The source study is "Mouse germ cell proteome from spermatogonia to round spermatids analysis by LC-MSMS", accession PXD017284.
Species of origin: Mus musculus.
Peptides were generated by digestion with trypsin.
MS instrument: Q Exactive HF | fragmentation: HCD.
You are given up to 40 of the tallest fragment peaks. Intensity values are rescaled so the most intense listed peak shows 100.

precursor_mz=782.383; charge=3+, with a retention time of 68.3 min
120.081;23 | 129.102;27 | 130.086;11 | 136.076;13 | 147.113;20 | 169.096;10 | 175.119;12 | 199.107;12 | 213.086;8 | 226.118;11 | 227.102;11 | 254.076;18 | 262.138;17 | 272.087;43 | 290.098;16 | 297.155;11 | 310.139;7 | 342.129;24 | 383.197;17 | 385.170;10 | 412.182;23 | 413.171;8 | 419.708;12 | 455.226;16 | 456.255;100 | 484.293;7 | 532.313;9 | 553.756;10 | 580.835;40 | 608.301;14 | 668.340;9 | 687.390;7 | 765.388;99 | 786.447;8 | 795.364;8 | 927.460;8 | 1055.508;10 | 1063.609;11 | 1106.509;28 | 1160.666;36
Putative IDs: {"GAPAQDPVFTALAPEDPPDPSPR": 0.90}
Explained intensity: 56% | Backbone bonds with an ion: 8 of 22 | From protein: UPF0449 protein C19orf25 homolog (Q9D7E4) | Location: 29-51 | Protein's organism: Mus musculus | Precursor neutral mass: 2344.127 Da | Residues whose order the peaks leave open: G1-P3, Q5-A11, L12-A13, P14-D16, P18-D19, P20-P22
Fragment matches: 120.081 imm F; 169.096 int(AP); 175.119 y1; 199.107 int(PE-CO); 213.086 int(DP); 226.118 b3; 227.102 int(PE); 297.155 b4; 310.139 int(DPP); 342.129 int(PED); 383.197 y7++; 412.182 int(PAQD); 456.255 y4; 553.756 y10++; 608.301 int(PAQDPV); 668.340 y6; 765.388 y7; 1055.508 b11; 1106.509 y10